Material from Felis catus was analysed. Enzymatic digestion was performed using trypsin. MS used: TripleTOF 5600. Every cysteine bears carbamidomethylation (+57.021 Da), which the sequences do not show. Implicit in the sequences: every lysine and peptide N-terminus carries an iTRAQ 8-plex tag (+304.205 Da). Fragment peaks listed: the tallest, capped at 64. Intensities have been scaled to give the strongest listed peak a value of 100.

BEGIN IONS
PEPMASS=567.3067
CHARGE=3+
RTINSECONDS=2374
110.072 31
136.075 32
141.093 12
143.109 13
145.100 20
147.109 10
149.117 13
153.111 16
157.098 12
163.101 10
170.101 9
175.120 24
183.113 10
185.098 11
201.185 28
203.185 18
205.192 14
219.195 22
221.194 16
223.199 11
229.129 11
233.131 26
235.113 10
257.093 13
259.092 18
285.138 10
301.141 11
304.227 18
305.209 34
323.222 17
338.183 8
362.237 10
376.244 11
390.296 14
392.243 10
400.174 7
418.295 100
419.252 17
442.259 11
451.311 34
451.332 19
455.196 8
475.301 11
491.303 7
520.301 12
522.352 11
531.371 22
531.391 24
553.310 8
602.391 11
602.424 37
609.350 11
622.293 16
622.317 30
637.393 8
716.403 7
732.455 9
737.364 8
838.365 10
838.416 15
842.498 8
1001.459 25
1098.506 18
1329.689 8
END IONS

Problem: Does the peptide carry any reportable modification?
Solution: Modifications to report: none.

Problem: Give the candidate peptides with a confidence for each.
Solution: ILAPYTDFHYR [99%]

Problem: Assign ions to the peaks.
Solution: 175.12 is y1 | 338.18 is y2 | 622.32 is y4 | 1001.46 is y7 | 1098.51 is y8 | 418.30 is b1 | 531.37 is b2 | 602.42 is b3 | 390.30 is a1 | 110.07 is H immonium | 136.08 is Y immonium